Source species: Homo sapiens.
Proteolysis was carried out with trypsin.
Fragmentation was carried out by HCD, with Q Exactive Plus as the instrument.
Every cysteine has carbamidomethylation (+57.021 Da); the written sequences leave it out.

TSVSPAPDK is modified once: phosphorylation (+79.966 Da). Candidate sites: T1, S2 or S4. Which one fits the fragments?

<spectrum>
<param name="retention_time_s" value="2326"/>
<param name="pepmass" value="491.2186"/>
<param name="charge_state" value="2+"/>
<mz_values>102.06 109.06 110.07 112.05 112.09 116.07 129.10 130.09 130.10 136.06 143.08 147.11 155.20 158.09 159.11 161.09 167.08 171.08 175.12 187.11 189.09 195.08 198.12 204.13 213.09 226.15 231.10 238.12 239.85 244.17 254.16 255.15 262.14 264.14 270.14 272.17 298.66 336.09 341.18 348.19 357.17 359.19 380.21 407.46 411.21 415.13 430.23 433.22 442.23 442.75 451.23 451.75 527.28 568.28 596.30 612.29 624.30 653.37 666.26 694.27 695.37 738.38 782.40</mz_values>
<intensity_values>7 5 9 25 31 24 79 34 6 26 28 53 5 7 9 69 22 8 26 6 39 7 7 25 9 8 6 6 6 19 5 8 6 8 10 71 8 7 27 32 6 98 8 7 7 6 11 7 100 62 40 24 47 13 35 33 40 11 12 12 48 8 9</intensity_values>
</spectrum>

Placement on S4 fits b2 at 189.09 and y6 at 694.27; placement on S2 does not. The ion evidence from b2 at 189.09 and y6 at 694.27 matches a modified S4 and not a modification on T1. Localized to S4: TSVS(ph)PAPDK.

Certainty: confident, 99%
Marked peaks: {"147.11": "y1", "262.14": "y2", "359.19": "y3", "430.23": "y4", "527.28": "y5", "264.14": "y5^2", "694.27": "y6", "189.09": "b2", "129.10": "y1-H2O", "130.09": "y1-NH3", "341.18": "y3-H2O", "596.30": "y6-H3PO4", "298.66": "y6-H3PO4^2", "695.37": "y7-H3PO4", "348.19": "y7-H3PO4^2", "782.40": "y8-H3PO4", "171.08": "b2-H2O", "270.14": "b3-H2O", "357.17": "b4-H3PO4", "161.09": "a2", "442.23": "precursor-H3PO4^2", "159.11": "internal-SV-CO", "187.11": "internal-SV", "213.09": "internal-PD"}